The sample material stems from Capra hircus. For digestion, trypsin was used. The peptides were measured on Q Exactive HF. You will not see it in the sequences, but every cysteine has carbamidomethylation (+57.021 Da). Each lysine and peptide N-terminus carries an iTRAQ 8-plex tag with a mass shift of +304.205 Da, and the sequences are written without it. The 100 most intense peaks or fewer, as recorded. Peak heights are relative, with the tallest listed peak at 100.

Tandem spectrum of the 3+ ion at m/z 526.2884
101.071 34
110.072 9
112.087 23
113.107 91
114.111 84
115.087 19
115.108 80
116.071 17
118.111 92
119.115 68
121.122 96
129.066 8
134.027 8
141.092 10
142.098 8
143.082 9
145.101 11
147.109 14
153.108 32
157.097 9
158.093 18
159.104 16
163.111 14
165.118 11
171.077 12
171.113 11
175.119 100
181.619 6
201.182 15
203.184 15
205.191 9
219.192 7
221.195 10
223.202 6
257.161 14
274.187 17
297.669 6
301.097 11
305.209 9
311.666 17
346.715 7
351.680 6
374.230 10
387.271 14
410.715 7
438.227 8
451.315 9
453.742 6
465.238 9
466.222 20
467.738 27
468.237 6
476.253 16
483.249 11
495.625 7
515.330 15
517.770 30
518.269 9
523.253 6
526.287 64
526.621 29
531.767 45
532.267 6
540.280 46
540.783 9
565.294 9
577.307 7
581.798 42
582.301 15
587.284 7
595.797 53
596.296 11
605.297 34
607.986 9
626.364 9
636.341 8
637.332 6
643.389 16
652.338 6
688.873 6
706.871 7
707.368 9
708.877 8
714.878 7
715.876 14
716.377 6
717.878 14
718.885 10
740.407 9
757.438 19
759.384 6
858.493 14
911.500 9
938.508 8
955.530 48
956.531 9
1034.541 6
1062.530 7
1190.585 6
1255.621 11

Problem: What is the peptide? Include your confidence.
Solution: CR[+0.9840]PTNQQIVR
Probability: 90%

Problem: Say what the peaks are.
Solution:
mz,ion
101.071,Q immonium
112.087,R-NH3 immonium
113.107,reporter
114.111,reporter
115.108,reporter
118.111,reporter
119.115,reporter
121.122,reporter
158.093,y1-NH3
175.119,y1
257.161,y2-NH3
274.187,y2
305.209,cleaved tag
311.666,b2^2+
351.680,b3-NH3^2+
387.271,y3
410.715,b4^2+
465.238,b1
467.738,b5^2+
468.237,b5^2+ iso1
515.330,y4
523.253,b6-NH3^2+
526.287,parent^3+
526.621,parent^3+ iso1
531.767,b6^2+
532.267,b6^2+ iso1
587.284,b7-NH3^2+
595.797,b7^2+
596.296,b7^2+ iso1
605.297,b2-NH3
626.364,y5-NH3
643.389,y5
652.338,b8^2+
740.407,y6-NH3
757.438,y6
938.508,y8-NH3
955.530,y8
956.531,y8 iso1
1062.530,b6
1190.585,b7

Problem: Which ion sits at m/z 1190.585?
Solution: The annotation at m/z 1190.585 is b7, which stands for the first 7 residues (CRPTNQQ), charge 1+.

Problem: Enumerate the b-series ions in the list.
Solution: b1, b2, b4, b5, b6, b7 and b8.